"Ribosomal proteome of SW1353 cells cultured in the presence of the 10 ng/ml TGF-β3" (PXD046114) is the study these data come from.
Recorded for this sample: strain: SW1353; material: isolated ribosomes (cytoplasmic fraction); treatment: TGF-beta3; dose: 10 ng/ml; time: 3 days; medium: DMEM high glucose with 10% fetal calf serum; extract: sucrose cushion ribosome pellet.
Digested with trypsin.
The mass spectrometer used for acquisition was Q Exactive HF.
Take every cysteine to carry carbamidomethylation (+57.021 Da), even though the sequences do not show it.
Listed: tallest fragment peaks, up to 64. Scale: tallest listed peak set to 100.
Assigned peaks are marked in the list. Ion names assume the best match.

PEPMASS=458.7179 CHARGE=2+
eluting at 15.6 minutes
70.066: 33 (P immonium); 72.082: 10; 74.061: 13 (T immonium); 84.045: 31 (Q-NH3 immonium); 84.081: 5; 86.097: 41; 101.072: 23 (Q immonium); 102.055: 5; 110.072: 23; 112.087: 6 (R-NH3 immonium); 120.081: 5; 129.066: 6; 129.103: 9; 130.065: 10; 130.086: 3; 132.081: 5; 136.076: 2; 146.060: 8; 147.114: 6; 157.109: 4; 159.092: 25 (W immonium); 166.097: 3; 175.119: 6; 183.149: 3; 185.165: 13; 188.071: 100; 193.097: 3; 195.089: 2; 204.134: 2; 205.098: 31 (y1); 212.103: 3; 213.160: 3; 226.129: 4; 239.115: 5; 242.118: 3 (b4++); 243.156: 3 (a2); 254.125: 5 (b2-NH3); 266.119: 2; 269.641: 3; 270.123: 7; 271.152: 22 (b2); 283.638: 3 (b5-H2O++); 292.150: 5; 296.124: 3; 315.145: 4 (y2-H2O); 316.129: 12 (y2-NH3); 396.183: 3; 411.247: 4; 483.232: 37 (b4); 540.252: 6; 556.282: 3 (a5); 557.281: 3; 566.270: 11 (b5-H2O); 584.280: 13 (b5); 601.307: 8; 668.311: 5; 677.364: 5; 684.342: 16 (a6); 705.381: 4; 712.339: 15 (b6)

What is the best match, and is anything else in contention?
RNPDTQW, probability 0.90

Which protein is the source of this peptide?
Large ribosomal subunit protein eL15 (RPL15, P61313), residues 144 to 150.

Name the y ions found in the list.
y1.

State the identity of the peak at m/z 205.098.
m/z: 205.098 | Ion: y1 | Description: the last residue (W), charge 1+

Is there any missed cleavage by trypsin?
1; cleavage was missed after R1.